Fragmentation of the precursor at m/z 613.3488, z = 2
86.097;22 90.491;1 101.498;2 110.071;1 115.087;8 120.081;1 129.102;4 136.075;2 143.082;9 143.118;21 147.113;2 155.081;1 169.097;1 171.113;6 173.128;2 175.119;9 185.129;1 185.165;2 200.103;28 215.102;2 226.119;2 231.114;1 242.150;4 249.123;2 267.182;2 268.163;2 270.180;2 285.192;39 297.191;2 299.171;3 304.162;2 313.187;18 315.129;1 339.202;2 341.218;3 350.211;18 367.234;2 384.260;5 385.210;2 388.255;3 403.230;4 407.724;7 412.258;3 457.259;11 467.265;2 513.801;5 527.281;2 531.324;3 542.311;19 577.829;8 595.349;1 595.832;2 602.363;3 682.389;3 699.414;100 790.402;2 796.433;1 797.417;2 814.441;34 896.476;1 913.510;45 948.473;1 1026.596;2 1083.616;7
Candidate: AAGIVDPAKVER (confidence 99%)
Monoisotopic mass: 1224.6826 Da | Mass error: +0.3 ppm | Share of listed intensity explained: 90% | Backbone bonds with an ion: 11 of 11 | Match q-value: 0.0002 | Source protein: Chaperonin GroEL (groL, D8DZI6) | Position in protein: 490-501
Interpreted peaks: 86.097 imm(L/I), 115.087 a2, 143.082 b2, 143.118 int GI-28, 169.097 int PA, 171.113 int GI, 175.119 y1, 200.103 b3, 215.102 int VD, 242.150 int AGI, 270.180 int GIV, 285.192 a4, 297.191 int PAK, 304.162 y2, 313.187 b4, 341.218 int AGIV, 350.211 y6^2, 384.260 a5, 385.210 int GIVD, 403.230 y3, 407.724 y7^2, 412.258 b5, 457.259 y8^2, 513.801 y9^2, 527.281 b6, 531.324 y4, 542.311 y10^2, 577.829 y11^2, 602.363 y5, 682.389 y6-17, 699.414 y6, 796.433 y7-18, 797.417 y7-17, 814.441 y7, 896.476 y8-17, 913.510 y8, 1026.596 y9, 1083.616 y10

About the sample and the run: The sample was taken from Segatella baroniae B14. Protein extraction, SDS-PAGE, in-gel tryptic digest, STAGE tips; nano-LC (C18, 110 min gradient) on Q Exactive HF-X, label-free quantification with MaxQuant. Enzymatic digestion was performed using trypsin. Fragmented using HCD.